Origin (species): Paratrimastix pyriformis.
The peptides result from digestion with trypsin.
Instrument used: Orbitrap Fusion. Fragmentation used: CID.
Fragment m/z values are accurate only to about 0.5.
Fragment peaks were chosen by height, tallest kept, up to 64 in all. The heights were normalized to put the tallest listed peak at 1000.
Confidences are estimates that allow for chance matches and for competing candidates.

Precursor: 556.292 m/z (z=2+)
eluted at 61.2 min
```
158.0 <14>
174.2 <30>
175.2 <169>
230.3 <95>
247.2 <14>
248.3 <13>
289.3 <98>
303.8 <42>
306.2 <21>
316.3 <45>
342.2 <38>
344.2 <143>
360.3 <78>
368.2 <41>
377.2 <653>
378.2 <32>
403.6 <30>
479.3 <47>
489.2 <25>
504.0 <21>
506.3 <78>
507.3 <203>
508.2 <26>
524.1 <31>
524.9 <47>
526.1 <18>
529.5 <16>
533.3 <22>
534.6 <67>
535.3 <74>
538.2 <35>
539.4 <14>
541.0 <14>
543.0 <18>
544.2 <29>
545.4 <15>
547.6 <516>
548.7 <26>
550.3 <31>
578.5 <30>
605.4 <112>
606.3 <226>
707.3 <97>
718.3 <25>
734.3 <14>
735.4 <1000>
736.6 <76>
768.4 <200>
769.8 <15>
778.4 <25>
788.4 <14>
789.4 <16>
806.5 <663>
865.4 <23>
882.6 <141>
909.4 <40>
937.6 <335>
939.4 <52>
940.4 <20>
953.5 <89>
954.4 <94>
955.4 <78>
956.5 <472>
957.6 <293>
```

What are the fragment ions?
175.2 -> y1; 306.2 -> y2; 316.3 -> a1; 344.2 -> b1; 377.2 -> y3; 378.2 -> y3 iso1; 479.3 -> a2; 506.3 -> y4; 507.3 -> b2; 508.2 -> b2 iso1; 547.6 -> prec-H2O++; 578.5 -> a3; 605.4 -> y5; 606.3 -> b3; 707.3 -> a4; 735.4 -> b4; 768.4 -> y6; 788.4 -> b5-H2O; 806.5 -> b5; 937.6 -> b6

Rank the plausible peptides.
(+229.16)-NYVEAMR
Confidence: 99%
Lower-ranked matches: n/a

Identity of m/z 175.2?
The ion y1 gives the peak at m/z 175.2; it corresponds to the last residue (R), charge 1+.